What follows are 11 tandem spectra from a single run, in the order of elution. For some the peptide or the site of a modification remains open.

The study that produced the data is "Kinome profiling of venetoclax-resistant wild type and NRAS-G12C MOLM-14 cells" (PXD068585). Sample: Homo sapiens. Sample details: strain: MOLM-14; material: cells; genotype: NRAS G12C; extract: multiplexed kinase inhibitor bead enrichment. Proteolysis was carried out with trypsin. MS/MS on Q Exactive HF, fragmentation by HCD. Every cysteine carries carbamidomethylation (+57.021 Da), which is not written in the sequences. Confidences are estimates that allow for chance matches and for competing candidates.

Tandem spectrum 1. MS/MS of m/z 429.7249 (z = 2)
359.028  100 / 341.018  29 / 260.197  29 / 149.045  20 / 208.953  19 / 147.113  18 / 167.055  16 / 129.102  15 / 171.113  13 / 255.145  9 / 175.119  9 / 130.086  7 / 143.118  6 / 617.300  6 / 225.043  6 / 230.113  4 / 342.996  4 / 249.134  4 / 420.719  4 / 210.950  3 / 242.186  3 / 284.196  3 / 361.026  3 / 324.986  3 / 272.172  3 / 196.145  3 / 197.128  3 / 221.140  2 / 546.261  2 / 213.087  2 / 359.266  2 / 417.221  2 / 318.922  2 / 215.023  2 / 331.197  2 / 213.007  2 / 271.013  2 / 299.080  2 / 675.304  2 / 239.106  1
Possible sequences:
1) QLAEQNR (75%)
Fragment matches: y1+ 175.119 | y3+ 417.221 | y4+ 546.261 | y5+ 617.300 | p-H2O++ 420.719

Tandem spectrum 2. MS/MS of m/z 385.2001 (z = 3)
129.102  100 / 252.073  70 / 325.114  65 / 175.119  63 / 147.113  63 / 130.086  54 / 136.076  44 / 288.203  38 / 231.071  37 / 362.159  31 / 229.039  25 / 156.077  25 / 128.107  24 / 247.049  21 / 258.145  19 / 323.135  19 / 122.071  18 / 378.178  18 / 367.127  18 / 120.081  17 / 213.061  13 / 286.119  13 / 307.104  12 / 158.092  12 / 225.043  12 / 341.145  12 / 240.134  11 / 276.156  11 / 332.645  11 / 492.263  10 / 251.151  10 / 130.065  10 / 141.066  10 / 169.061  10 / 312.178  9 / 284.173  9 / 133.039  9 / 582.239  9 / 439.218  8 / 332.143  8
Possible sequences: unidentified

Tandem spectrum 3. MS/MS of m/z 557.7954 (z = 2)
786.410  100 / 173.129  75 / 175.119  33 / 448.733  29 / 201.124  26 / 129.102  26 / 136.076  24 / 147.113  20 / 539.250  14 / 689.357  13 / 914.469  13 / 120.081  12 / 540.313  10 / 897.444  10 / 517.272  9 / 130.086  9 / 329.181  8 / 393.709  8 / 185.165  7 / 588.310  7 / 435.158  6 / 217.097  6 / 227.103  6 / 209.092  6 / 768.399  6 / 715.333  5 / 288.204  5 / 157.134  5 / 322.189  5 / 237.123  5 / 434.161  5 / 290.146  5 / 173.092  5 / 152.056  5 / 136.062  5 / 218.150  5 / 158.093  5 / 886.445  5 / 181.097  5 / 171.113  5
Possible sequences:
1) SIQPTANLDR (99%)
Formula: C46H79N15O17 | Mass error: -1.4 ppm | Specificity: one end was not made by the enzyme
Fragment matches: y1+ 175.119 | y2+ 290.146 | y4+ 517.272 | y5+ 588.310 | y6+ 689.357 | y7+ 786.410 | y7++ 393.709 | y8+ 914.469 | b2+ 201.124 | b3+ 329.181 | y1-NH3+ 158.093 | y7-H2O+ 768.399 | y8-NH3+ 897.444 | y8-H2O++ 448.733 | a2+ 173.129 | int(TA) 173.092

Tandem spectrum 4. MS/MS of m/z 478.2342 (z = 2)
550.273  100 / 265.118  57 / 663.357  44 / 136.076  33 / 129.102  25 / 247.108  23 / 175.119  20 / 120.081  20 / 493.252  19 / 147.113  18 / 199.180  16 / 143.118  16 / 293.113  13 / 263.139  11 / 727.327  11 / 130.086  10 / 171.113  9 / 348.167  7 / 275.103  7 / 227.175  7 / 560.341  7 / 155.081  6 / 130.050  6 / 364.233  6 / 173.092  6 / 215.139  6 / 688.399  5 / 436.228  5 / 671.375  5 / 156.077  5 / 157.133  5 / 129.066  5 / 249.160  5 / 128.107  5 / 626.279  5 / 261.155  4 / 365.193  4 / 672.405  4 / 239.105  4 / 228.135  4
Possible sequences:
1) EYLGGAW[Trp->Kynurenin]R (90%)
Formula: C43H62N12O13 | Mass error: -2.2 ppm
Fragment matches: y1+ 175.119 | y2+ 365.193 | y3+ 436.228 | y4+ 493.252 | y5+ 550.273 | y6+ 663.357 | b2+ 293.113 | y2-NH3+ 348.167 | b2-H2O+ 275.103 | a2+ 265.118 | int(GA) 129.066 | int(LG-CO) 143.118 | int(LG) 171.113 | int(LGG) 228.135 | Y immonium 136.076

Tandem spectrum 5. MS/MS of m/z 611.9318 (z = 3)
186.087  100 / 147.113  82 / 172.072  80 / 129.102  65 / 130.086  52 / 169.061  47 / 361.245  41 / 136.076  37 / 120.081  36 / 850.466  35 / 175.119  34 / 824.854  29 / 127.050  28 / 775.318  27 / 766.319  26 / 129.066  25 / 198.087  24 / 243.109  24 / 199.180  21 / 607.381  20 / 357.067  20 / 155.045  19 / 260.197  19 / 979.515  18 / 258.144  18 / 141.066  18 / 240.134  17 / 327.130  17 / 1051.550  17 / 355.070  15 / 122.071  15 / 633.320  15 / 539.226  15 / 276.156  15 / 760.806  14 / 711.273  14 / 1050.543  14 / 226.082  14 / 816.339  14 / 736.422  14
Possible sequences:
1) GQVVENNSVTEFSEEK and a calcium ion in place of two protons (+37.947 Da), position not fixed by the fragments (40%)
Fragment matches: y1+ 147.113 | y2+ 276.156 | y13++ 775.318 | y14++ 824.854 | b2+ 186.087 | y1-H2O+ 129.102 | y1-NH3+ 130.086 | y2-H2O+ 258.144 | y13-H2O++ 766.319 | y14-NH3++ 816.339 | b2-NH3+ 169.061 | F immonium 120.081

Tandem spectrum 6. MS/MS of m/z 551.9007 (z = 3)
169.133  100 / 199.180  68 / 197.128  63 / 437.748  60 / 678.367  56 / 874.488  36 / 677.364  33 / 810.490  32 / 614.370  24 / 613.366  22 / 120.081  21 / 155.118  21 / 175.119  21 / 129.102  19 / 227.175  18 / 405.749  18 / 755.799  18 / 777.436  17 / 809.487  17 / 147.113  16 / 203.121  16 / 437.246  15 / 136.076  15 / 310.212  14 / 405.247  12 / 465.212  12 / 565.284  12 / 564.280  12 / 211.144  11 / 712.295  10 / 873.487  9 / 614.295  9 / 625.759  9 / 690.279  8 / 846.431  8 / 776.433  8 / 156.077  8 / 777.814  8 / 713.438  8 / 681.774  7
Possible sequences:
1) VMEGTVAAQDEFYR with a calcium ion in place of two protons (+37.947 Da) (unlocalised) (40%)
Fragment matches: y1+ 175.119 | y4+ 614.295 | y12++ 712.295 | y13++ 777.814 | a2+ 203.121 | F immonium 120.081 | Y immonium 136.076

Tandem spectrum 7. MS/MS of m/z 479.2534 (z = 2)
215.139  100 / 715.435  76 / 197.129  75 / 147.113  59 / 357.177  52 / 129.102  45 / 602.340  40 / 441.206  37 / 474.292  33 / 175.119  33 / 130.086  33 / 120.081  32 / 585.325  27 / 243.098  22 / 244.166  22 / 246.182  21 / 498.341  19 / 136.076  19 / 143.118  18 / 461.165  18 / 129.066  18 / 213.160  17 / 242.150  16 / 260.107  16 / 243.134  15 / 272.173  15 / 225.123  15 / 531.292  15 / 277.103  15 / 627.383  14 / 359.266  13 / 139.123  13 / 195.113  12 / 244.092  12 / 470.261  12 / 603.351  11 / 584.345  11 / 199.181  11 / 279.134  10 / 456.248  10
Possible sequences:
1) [Acetyl]-AELANIER (35%)
Fragment matches: y1+ 175.119 | y4+ 531.292 | b2+ 243.098

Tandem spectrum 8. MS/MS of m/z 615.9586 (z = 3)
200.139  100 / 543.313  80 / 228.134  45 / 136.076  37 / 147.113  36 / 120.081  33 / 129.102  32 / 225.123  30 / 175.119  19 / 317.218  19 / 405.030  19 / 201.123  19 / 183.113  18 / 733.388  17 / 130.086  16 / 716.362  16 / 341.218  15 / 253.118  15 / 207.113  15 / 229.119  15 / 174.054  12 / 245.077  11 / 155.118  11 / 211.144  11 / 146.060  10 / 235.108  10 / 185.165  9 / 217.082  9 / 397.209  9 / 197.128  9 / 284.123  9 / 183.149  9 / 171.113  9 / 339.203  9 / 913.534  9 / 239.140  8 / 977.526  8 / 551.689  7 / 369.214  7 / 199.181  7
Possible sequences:
1) NLIDEDGNNQW[Trp->Kynurenin]PEGLK (40%)
Fragment matches: y1+ 147.113 | y3+ 317.218 | y5+ 543.313 | y6+ 733.388 | b2+ 228.134 | b3+ 341.218 | y1-H2O+ 129.102 | y1-NH3+ 130.086 | y6-NH3+ 716.362 | a2+ 200.139 | int(GL) 171.113 | int(ID-CO) 201.123 | int(DE-CO) 217.082 | int(ID) 229.119 | int(DE) 245.077 | int(PEG) 284.123 | int(PEGL) 397.209

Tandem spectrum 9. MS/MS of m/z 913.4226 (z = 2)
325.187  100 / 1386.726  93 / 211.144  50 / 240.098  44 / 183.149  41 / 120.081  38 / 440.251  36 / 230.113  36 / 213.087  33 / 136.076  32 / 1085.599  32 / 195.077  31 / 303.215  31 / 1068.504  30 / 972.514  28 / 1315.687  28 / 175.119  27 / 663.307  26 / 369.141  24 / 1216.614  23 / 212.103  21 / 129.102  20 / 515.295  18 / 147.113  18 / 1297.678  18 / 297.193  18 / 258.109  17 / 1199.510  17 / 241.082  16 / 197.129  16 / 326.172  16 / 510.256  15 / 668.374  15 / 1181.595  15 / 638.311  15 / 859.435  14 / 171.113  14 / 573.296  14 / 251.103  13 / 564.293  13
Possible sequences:
1) EQEEQLGEMIQAYEK at M+1 (90%)
Formula: C77H121N19O30S
Fragment matches: y1+ 147.113 | y4+ 510.256 | y5+ 638.311 | y9+ 1068.504 | y10+ 1181.595 | b2+ 258.109 | y1-H2O+ 129.102 | b2-H2O+ 240.098 | b2-NH3+ 241.082 | b3-H2O+ 369.141 | a2+ 230.113 | Y immonium 136.076

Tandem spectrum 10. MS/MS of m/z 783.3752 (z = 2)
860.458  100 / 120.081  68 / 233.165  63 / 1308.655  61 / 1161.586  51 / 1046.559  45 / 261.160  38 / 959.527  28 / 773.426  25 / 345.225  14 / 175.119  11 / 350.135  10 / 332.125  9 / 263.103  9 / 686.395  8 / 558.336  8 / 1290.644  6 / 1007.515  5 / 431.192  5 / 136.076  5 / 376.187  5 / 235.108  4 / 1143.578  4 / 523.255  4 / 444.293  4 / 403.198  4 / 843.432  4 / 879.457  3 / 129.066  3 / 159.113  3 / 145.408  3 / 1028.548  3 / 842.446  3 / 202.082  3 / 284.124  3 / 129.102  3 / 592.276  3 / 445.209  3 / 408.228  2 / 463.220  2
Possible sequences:
1) NSDELQELYEGLR (40%)
Fragment matches: y1+ 175.119 | y3+ 345.225 | y7+ 879.457 | y8+ 1007.515 | b2+ 202.082 | Y immonium 136.076

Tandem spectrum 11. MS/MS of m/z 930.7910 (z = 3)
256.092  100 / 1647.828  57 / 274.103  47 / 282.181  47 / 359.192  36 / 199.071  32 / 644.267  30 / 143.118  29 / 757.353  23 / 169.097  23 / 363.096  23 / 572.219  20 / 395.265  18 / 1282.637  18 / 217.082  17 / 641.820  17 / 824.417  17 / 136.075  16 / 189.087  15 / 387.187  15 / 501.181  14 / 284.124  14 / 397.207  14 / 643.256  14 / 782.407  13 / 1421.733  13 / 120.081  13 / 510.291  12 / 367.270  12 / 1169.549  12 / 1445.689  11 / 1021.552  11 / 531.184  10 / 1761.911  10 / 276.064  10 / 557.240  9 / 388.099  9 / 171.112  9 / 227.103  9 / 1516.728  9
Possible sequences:
1) DTGISCDPALLPEPNHVMLNHLYAL (90%)
Formula: C123H192N32O38S2 | Mass error: -0.2 ppm | Specificity: one end was not made by the enzyme
Fragment matches: y12+ 1421.733 | y14+ 1647.828 | y14++ 824.417 | y18++ 1021.552 | b2+ 217.082 | b3+ 274.103 | b4+ 387.187 | b2-H2O+ 199.071 | b3-H2O+ 256.092 | a2+ 189.087 | a4+ 359.192 | int(GI-CO) 143.118 | int(PA) 169.097 | int(GI) 171.112 | int(PE) 227.103 | int(CD) 276.064 | int(PAL) 282.181 | int(DPA) 284.124 | int(SCD) 363.096 | int(PALL) 395.265 | int(DPAL) 397.207 | Y immonium 136.075